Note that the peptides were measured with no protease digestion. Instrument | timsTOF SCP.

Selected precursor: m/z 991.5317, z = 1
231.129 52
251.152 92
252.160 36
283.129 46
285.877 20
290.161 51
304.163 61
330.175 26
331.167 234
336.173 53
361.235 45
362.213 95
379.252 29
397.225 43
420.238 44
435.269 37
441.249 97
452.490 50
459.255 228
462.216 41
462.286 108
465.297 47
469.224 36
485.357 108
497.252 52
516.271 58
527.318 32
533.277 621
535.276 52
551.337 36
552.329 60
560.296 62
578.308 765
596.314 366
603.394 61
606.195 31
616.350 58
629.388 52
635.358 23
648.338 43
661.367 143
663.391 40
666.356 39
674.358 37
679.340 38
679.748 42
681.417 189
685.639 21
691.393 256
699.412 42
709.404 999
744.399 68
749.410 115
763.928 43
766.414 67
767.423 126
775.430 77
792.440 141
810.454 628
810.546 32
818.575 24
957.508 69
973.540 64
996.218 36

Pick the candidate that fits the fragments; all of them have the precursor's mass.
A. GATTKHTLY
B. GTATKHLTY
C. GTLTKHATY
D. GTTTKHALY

Candidate B.

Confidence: near certain
Assignments: 251.152 is int HL, 252.160 is int HL M+1, 283.129 is y2, 331.167 is b4, 379.252 is int KHL, 441.249 is b5-H2O, 459.255 is b5, 533.277 is y4, 578.308 is b6-H2O, 596.314 is b6, 661.367 is y5, 691.393 is b7-H2O, 709.404 is b7, 744.399 is y6-H2O, 792.440 is b8-H2O, 810.454 is b8, 973.540 is parent-H2O